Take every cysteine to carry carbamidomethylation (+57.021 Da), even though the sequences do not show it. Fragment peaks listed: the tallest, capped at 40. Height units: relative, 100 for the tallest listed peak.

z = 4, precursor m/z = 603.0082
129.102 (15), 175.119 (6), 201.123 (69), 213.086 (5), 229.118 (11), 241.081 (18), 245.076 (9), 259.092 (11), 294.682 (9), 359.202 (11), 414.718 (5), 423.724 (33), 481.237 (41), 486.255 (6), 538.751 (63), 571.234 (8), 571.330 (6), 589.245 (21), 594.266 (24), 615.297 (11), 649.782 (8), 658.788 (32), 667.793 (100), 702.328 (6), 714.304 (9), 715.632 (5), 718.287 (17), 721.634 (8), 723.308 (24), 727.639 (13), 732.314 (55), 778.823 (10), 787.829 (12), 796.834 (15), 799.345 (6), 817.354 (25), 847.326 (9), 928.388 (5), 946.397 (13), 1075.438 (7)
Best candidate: DIKEESDEEEEDDEESGRLR
ID confidence: high, 99%
Calculated monoisotopic mass: 2408.0099 Da
Explained intensity: 85%
Bond coverage: 13 of 19
From protein: RNA-binding protein 33 (RBM33, Q96EV2)
Residues: 200-219
Precursor neutral mass: 2408.004 Da
Stretches of unproven order: D1-I2, K3-E4, S16-L19
Peak annotations: [(175.119, "y1+"), (294.682, "y5++"), (359.202, "y6++"), (423.724, "y7++"), (481.237, "y8++"), (538.751, "y9++"), (667.793, "y11++"), (732.314, "y12++"), (796.834, "y13++"), (727.639, "y18+++"), (229.118, "b2+"), (486.255, "b4+"), (615.297, "b5+"), (702.328, "b6+"), (817.354, "b7+"), (946.397, "b8+"), (1075.438, "b9+"), (571.330, "y5-NH3+"), (414.718, "y7-H2O++"), (594.266, "y10-H2O++"), (658.788, "y11-H2O++"), (723.308, "y12-H2O++"), (787.829, "y13-H2O++"), (799.345, "b7-H2O+"), (928.388, "b8-H2O+"), (201.123, "a2+"), (241.081, "int(EE-H2O)"), (245.076, "int(DE)"), (259.092, "int(EE)")]

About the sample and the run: The sample material stems from Homo sapiens. The protease used was trypsin. For these spectra the fragmentation method was HCD.